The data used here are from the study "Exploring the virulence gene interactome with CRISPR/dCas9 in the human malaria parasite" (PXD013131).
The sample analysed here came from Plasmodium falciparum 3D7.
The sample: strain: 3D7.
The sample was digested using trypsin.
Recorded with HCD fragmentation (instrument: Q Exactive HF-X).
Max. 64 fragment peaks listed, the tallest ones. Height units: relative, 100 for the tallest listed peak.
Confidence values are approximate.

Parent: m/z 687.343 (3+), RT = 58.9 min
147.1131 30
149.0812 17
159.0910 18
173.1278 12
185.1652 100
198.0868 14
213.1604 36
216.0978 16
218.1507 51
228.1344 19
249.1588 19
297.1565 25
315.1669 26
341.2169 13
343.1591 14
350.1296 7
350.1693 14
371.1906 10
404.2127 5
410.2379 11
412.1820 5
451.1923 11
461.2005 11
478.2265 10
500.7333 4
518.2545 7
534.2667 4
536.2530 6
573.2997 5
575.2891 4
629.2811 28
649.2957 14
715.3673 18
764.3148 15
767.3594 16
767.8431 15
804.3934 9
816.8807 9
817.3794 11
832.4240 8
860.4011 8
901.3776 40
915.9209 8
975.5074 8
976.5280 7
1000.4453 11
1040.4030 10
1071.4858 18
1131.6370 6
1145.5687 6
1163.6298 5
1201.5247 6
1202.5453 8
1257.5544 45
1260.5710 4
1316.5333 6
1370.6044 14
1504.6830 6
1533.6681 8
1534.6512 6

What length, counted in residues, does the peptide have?
Peptide length = 19 residues.

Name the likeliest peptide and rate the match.
LVQSVYIGEAVHDMNADAK
Estimated confidence: 99%

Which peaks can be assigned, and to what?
[(147.1131, "y1"), (185.1652, "a2"), (198.0868, "internal-QS-H2O"), (213.1604, "b2"), (216.0978, "internal-QS"), (218.1507, "y2"), (228.1344, "internal-VQ"), (315.1669, "y3-H2O"), (341.2169, "b3"), (350.1693, "internal-SVY"), (371.1906, "internal-IGEA"), (404.2127, "y4"), (410.2379, "b4-H2O"), (451.1923, "y8²⁺"), (478.2265, "internal-QSVY"), (500.7333, "y9²⁺"), (518.2545, "y5"), (536.2530, "y10²⁺"), (629.2811, "y12²⁺"), (649.2957, "y6"), (764.3148, "y7"), (767.3594, "y14²⁺"), (816.8807, "y15²⁺"), (817.3794, "y15²⁺ M+1"), (860.4011, "y16²⁺"), (901.3776, "y8"), (915.9209, "y17-NH3²⁺"), (1000.4453, "y9"), (1071.4858, "y10"), (1257.5544, "y12")]

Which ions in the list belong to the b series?
b2 and b3.

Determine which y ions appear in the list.
y1, y2, y4, y5, y6, y7, y8, y9, y10, y12, y14, y15 and y16.

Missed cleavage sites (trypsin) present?
Zero missed sites.

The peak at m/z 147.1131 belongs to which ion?
At m/z 147.1131: y1, corresponding to the last residue (K), charge 1+.